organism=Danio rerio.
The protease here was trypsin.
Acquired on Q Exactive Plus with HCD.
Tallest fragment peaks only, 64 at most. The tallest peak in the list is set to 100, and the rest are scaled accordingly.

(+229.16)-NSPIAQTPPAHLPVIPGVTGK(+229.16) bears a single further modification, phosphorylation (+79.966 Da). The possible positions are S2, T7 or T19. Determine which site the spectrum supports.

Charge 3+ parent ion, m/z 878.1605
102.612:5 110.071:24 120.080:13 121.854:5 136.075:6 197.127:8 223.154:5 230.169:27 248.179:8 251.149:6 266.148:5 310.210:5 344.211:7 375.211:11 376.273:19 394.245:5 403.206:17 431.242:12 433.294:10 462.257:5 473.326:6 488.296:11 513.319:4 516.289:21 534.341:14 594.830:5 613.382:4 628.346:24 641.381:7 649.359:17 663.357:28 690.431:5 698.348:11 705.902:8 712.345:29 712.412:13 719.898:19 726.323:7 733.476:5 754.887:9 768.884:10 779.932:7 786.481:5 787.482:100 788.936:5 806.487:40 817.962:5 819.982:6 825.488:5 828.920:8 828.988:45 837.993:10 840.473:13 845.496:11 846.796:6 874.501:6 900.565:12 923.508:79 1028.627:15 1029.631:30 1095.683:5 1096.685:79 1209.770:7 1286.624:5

Position of the modification: T7. Written out: (+229.16)-NSPIAQT(+79.97)PPAHLPVIPGVTGK(+229.16). The ion evidence from b2 at 431.242, b5 at 712.412 and b6 at 840.473 matches a modified T7 and not a modification on S2. Evidence: y6 at 787.482, y14²⁺ at 806.487 and y9 at 1096.685. Fits T7. Does not fit T19.

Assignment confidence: secure, 99%
Fragment assignments:
110.07 → imm. H
197.13 → int. PV
223.15 → int. HL-CO
230.17 → tag ion
251.15 → int. HL
266.15 → int. PPA
310.21 → int. LPV
344.21 → b1
376.27 → y1
394.25 → y6²⁺
403.21 → int. PPAH
431.24 → b2
433.29 → y2
516.29 → int. PPAHL
534.34 → y3
613.38 → a4
641.38 → b4
663.36 → b11-H3PO4²⁺
690.43 → y5
712.35 → b11²⁺
712.41 → b5
719.90 → b12-H3PO4²⁺
768.88 → b12²⁺
787.48 → y6
806.49 → y14²⁺
817.96 → b14-H3PO4²⁺
840.47 → b6
845.50 → p-H3PO4³⁺
874.50 → b15-H3PO4²⁺
900.57 → y7
923.51 → b7-H3PO4
1096.69 → y9
1209.77 → y10
1286.62 → b10